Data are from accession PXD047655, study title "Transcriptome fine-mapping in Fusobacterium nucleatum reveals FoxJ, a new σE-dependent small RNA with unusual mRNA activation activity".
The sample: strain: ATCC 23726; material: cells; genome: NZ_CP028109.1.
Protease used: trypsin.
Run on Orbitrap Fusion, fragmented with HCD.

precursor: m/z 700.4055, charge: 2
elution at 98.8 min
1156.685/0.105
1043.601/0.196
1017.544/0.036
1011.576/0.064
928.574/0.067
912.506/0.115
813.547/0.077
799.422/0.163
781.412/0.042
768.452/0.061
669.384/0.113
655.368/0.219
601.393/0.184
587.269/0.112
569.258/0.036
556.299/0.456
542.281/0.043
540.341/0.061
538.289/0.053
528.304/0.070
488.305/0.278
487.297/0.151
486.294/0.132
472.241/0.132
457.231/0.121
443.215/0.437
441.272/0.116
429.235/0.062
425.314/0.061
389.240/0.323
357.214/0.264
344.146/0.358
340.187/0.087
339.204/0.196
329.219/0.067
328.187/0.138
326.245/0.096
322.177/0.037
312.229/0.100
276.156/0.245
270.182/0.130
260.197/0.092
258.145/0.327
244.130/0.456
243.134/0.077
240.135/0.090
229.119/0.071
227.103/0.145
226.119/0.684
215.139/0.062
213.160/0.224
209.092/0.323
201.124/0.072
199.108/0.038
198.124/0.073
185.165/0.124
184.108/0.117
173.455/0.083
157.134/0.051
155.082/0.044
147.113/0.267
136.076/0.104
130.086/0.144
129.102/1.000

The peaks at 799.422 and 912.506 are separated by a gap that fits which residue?
The gap amounts to 113.084; the matching residue is leucine or isoleucine (L/I) at residue mass 113.084.

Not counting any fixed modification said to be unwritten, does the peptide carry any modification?
No, none.

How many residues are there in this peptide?
12 amino acid residues.

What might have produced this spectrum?
DKIDDIVLVIEK - firm

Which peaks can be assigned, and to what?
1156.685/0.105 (y10)
1043.601/0.196 (y9)
1017.544/0.036 (none)
1011.576/0.064 (b9)
928.574/0.067 (y8)
912.506/0.115 (b8)
813.547/0.077 (y7)
799.422/0.163 (b7)
781.412/0.042 (b7-H2O)
768.452/0.061 (none)
669.384/0.113 (none)
655.368/0.219 (none)
601.393/0.184 (y5)
587.269/0.112 (b5)
569.258/0.036 (b5-H2O)
556.299/0.456 (none)
542.281/0.043 (none)
540.341/0.061 (none)
538.289/0.053 (none)
528.304/0.070 (none)
488.305/0.278 (y4)
487.297/0.151 (none)
486.294/0.132 (none)
472.241/0.132 (b4)
457.231/0.121 (int(IDDI))
443.215/0.437 (int(DDIV))
441.272/0.116 (int(DIVL))
429.235/0.062 (none)
425.314/0.061 (int(IVLV))
389.240/0.323 (y3)
357.214/0.264 (b3)
344.146/0.358 (int(IDD))
340.187/0.087 (b3-NH3)
339.204/0.196 (b3-H2O)
329.219/0.067 (a3)
328.187/0.138 (int(DIV))
326.245/0.096 (int(IVL))
322.177/0.037 (none)
312.229/0.100 (int(VLV))
276.156/0.245 (y2)
270.182/0.130 (none)
260.197/0.092 (none)
258.145/0.327 (y2-H2O)
244.130/0.456 (b2)
243.134/0.077 (int(IE))
240.135/0.090 (none)
229.119/0.071 (int(ID))
227.103/0.145 (b2-NH3)
226.119/0.684 (b2-H2O)
215.139/0.062 (int(IE-CO))
213.160/0.224 (int(IV))
209.092/0.323 (none)
201.124/0.072 (int(ID-CO))
199.108/0.038 (none)
198.124/0.073 (none)
185.165/0.124 (int(IV-CO))
184.108/0.117 (none)
173.455/0.083 (none)
157.134/0.051 (none)
155.082/0.044 (none)
147.113/0.267 (y1)
136.076/0.104 (none)
130.086/0.144 (y1-NH3)
129.102/1.000 (y1-H2O)

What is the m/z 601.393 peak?
For m/z 601.393, the assignment is y5: the last 5 residues (LVIEK), charge 1+.

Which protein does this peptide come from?
Uncharacterized protein (HMPREF0397_0711, D5RBX6), residues 53 to 64.

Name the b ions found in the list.
b2, b3, b4, b5, b7, b8 and b9.